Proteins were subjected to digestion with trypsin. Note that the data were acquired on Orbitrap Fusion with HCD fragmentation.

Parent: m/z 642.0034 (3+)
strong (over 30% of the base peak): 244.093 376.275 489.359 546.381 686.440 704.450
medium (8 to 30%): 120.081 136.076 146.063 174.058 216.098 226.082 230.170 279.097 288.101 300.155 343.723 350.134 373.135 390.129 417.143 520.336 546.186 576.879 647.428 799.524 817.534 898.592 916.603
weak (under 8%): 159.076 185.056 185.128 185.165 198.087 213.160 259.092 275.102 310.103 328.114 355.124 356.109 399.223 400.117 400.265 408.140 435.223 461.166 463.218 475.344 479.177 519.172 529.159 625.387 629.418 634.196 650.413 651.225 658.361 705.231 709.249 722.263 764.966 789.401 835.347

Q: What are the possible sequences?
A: (+42.01)-MNEEYDAIVLGTGLK(+229.16) (0.99)

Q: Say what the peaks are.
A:
| m/z | ion |
|---|---|
| 136.076 | imm(Y) |
| 146.063 | a1 |
| 159.076 | int. GT |
| 174.058 | b1 |
| 185.128 | int. AI |
| 185.165 | int. IV-CO |
| 198.087 | int. GTG-H2O |
| 213.160 | int. IV |
| 216.098 | int. GTG |
| 226.082 | int. NE-H2O |
| 230.170 | tag ion |
| 244.093 | int. NE |
| 259.092 | int. EE |
| 279.097 | int. YD |
| 288.101 | b2 |
| 300.155 | int. DAI |
| 343.723 | y5-H2O^2 |
| 350.134 | int. YDA |
| 355.124 | int. NEE-H2O |
| 373.135 | int. NEE |
| 376.275 | y1 |
| 390.129 | int. EYD-H2O |
| 399.223 | int. DAIV |
| 400.117 | b3-NH3 |
| 400.265 | y6-H2O^2 |
| 408.140 | int. EYD |
| 417.143 | b3 |
| 463.218 | int. YDAI |
| 479.177 | int. EYDA |
| 489.359 | y2 |
| 529.159 | b4-NH3 |
| 546.186 | b4 |
| 546.381 | y3 |
| 629.418 | y4-H2O |
| 647.428 | y4 |
| 686.440 | y5-H2O |
| 704.450 | y5 |
| 709.249 | b5 |
| 799.524 | y6-H2O |
| 817.534 | y6 |
| 898.592 | y7-H2O |
| 916.603 | y7 |

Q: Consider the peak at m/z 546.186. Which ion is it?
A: Ion: b4. m/z: 546.186. Corresponds to the first 4 residues (MNEE), charge 1+.

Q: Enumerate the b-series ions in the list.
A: b1, b2, b3, b4 and b5.

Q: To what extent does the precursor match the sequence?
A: The theoretical m/z is 642.0027, which gives an error of +1.1 ppm.

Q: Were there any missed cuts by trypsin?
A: No missed sites.